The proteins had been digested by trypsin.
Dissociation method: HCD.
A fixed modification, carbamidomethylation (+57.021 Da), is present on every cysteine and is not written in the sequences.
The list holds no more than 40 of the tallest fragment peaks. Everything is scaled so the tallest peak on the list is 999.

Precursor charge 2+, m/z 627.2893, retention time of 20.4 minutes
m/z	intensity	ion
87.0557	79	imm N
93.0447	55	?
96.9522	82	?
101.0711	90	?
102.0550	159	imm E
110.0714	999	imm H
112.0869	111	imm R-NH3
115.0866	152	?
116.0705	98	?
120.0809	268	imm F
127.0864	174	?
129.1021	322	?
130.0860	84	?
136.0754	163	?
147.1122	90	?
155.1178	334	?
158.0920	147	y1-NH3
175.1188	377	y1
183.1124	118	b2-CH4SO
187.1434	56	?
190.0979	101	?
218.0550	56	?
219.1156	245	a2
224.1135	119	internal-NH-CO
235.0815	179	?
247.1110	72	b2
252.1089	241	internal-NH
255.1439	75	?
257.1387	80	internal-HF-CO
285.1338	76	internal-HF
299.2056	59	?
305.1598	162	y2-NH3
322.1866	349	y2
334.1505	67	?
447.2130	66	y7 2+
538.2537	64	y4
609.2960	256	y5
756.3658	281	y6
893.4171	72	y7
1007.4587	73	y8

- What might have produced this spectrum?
  M[Oxidation]VNHFASEFR
Assignment confidence: high
Other possibilities: none found

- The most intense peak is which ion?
  m/z 110.0714 = imm H; the immonium ion of histidine.